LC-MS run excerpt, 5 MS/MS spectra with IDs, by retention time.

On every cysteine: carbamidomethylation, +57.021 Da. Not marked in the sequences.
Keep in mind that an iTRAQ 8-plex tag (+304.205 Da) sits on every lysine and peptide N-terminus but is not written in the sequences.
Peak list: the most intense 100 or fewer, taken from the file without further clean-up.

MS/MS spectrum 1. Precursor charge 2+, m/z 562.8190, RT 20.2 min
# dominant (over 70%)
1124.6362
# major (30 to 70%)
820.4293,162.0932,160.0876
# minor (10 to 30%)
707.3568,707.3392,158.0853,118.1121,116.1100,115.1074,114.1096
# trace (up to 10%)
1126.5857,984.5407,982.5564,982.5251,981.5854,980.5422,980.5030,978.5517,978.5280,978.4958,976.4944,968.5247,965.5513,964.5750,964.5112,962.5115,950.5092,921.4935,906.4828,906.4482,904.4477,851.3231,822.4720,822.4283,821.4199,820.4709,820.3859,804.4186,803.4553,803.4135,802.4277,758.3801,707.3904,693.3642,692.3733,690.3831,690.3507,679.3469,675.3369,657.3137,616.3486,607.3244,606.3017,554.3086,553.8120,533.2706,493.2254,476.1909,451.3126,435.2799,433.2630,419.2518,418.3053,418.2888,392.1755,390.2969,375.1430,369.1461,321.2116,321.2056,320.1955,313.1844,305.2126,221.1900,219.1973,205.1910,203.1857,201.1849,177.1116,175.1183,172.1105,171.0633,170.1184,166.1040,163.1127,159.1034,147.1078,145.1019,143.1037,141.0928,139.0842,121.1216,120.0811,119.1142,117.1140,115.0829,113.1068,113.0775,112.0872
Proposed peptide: ITLTCGR
Reliability: 0.90
Precursor error: -8.2 ppm
Share of listed intensity explained: 37%
Bonds covered: 5 of 6
Protein: Coatomer subunit delta (Arcn1, Q5XJY5)
Residues whose order the peaks leave open: C5-G6
Annotated peaks: 112.09 = R-17 immonium | 113.11 = reporter | 114.11 = reporter | 115.11 = reporter | 116.11 = reporter | 117.11 = reporter | 118.11 = reporter | 119.11 = reporter | 121.12 = reporter | 175.12 = y1 | 305.21 = intact tag | 375.14 = y3-17 | 390.30 = a1 | 392.18 = y3 | 418.29 = b1 | 476.19 = y4-17 | 493.23 = y4 | 553.81 = p-18(2+) | 554.31 = p-17(2+) | 606.30 = y5 | 707.36 = y6 | 1124.64 = p

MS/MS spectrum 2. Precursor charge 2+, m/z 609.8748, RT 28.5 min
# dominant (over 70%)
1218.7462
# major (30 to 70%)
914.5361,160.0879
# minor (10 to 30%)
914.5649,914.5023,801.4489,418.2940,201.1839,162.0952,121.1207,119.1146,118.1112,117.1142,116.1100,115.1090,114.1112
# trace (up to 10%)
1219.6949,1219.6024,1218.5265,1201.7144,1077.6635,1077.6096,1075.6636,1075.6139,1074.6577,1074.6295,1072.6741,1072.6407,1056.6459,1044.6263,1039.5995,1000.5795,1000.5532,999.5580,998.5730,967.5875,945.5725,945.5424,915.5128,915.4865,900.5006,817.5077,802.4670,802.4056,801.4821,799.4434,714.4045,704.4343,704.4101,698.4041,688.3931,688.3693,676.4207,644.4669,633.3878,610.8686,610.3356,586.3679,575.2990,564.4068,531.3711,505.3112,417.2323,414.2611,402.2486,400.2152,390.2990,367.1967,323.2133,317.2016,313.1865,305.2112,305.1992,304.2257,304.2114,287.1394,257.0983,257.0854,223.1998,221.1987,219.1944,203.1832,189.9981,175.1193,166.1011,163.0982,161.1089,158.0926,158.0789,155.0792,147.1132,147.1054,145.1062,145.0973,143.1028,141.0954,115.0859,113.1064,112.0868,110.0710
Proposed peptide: LSQALQVR
Reliability: 0.98
Precursor error: -4.0 ppm
Share of listed intensity explained: 43%
Bonds covered: 6 of 7
Protein: Rab GTPase-binding effector protein 2 (Rabep2, Q91WG2)
Residues whose order the peaks leave open: S2-Q3
Annotated peaks: 112.09 = R-17 immonium | 113.11 = reporter | 114.11 = reporter | 115.11 = reporter | 116.11 = reporter | 117.11 = reporter | 118.11 = reporter | 119.11 = reporter | 121.12 = reporter | 158.09 = y1-17 | 175.12 = y1 | 305.21 = intact tag | 390.30 = a1 | 402.25 = y3 | 418.29 = b1 | 586.37 = y5 | 633.39 = b3 | 704.43 = b4 | 801.45 = y7 | 817.51 = b5 | 945.57 = b6 | 1044.63 = b7 | 1218.75 = p

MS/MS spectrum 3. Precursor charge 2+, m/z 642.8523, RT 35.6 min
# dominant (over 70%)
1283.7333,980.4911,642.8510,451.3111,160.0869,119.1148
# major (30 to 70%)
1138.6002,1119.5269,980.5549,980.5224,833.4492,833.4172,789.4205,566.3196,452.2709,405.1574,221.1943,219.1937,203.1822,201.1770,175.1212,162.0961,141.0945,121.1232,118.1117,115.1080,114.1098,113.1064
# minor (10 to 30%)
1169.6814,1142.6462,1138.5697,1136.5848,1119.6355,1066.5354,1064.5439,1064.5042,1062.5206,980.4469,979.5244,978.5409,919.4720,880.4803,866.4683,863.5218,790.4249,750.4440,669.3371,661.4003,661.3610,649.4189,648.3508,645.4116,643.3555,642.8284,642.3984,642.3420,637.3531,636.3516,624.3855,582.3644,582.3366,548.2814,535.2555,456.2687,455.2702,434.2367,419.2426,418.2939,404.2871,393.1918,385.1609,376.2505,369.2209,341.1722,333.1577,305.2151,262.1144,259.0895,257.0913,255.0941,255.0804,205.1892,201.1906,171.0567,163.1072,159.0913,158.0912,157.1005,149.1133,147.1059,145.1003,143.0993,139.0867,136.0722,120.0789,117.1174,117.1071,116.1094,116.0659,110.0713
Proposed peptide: FNAILCSR
Reliability: 0.90
Precursor error: -4.9 ppm
Share of listed intensity explained: 29%
Bonds covered: 6 of 7
Protein: Annexin A11 (Anxa11, P97384)
Residues whose order the peaks leave open: C6-S7
Annotated peaks: 113.11 = reporter | 114.11 = reporter | 115.11 = reporter | 116.11 = reporter | 117.11 = reporter | 117.12 = reporter | 118.11 = reporter | 119.11 = reporter | 158.09 = y1-17 | 175.12 = y1 | 405.16 = y3-17 | 452.27 = b1 | 535.26 = y4 | 566.32 = b2 | 637.35 = b3 | 642.85 = p(2+) | 643.36 = p(2+) iso1 | 648.35 = y5 | 750.44 = b4 | 833.42 = y7 | 863.52 = b5

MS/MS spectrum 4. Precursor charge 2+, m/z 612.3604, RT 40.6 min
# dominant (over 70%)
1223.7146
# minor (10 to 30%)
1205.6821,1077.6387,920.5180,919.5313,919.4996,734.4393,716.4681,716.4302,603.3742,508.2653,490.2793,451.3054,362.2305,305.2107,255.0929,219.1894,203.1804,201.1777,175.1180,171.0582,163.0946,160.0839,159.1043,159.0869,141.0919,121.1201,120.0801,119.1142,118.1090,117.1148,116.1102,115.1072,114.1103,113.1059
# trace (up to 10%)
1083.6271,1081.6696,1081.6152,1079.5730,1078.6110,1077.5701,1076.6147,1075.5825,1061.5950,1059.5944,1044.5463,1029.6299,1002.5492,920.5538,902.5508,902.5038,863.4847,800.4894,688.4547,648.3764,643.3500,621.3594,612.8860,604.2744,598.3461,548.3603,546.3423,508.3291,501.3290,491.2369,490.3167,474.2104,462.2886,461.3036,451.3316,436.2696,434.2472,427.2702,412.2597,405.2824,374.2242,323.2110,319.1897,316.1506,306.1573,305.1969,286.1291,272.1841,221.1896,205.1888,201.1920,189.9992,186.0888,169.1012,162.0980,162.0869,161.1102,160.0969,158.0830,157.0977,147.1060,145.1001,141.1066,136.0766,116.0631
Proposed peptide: GQILWFR
Reliability: 0.90
Precursor error: -5.5 ppm
Share of listed intensity explained: 35%
Bonds covered: 6 of 6
Residues whose order the peaks leave open: none
Annotated peaks: 113.11 = reporter | 114.11 = reporter | 115.11 = reporter | 116.11 = reporter | 117.11 = reporter | 118.11 = reporter | 119.11 = reporter | 121.12 = reporter | 175.12 = y1 | 305.21 = intact tag | 362.23 = b1 | 462.29 = a2 | 491.24 = y3-17 | 508.27 = y3 | 603.37 = b3 | 621.36 = y4 | 716.47 = b4 | 734.44 = y5 | 902.55 = b5 | 1223.71 = p

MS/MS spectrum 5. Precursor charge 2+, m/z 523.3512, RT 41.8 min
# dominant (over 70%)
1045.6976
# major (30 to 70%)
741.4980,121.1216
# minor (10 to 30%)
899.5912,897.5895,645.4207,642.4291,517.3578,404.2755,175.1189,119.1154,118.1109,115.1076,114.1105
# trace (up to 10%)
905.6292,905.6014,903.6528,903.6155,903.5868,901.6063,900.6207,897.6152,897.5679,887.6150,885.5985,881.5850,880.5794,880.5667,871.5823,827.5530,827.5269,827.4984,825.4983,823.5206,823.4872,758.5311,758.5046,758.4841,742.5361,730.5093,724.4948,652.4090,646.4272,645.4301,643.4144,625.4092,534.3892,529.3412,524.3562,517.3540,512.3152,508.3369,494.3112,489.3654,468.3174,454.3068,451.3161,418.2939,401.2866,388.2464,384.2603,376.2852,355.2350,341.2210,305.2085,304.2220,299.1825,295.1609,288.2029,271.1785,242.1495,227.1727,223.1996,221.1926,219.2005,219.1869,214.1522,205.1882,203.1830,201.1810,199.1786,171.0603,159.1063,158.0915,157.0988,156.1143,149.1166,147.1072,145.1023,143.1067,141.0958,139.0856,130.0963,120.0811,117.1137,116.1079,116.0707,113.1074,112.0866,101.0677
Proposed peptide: VLAGLIR
Reliability: 0.85
Could also be: something unlisted 0.15
Precursor error: -8.0 ppm
Share of listed intensity explained: 59%
Bonds covered: 5 of 6
Protein: Rotatin (Rttn, Q8R4Y8)
Residues whose order the peaks leave open: A3-G4
Annotated peaks: 112.09 = R-17 immonium | 113.11 = reporter | 114.11 = reporter | 115.11 = reporter | 116.11 = reporter | 117.11 = reporter | 118.11 = reporter | 119.12 = reporter | 121.12 = reporter | 158.09 = y1-17 | 175.12 = y1 | 242.15 = int. LAG | 271.18 = y2-17 | 288.20 = y2 | 305.21 = intact tag | 355.24 = int. LAGL | 376.29 = a1 | 384.26 = y3-17 | 401.29 = y3 | 404.28 = b1 | 489.37 = a2 | 512.32 = y5-17 | 517.36 = b2 | 529.34 = y5 | 625.41 = y6-17 | 642.43 = y6 | 645.42 = b4 | 646.43 = b4 iso1 | 730.51 = a5 | 758.50 = b5 | 871.58 = b6 | 1045.70 = p

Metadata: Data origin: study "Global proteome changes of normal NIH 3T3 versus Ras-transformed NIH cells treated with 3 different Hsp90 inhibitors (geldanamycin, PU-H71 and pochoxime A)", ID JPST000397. The sample was taken from Mus musculus. An isogenic pair of normal and Ras-transformed NIH-3T3 mouse fibroblasts was used to test how three chemically different Hsp90 inhibitors (geldanamycin, PU-H71, pochoxime A) change the proteome, and whether transformed cells are more sensitive. Cells were treated at IC25 doses or with DMSO for 24 h, and the eight conditions were multiplexed with iTRAQ 8-plex in three biological experiments, each fractionated before LC-MS/MS. Conditions of this sample: material: cultured fibroblast cells; time: 24 h treatment; medium: DMEM with 10% fetal bovine serum; mixed in run: normal NIH-3T3 and Ras-transformed NIH-3T3 cells treated with vehicle (DMSO), geldanamycin, PU-H71 or pochoxime A. Proteins were subjected to digestion with trypsin. The peptides were measured on TripleTOF 5600.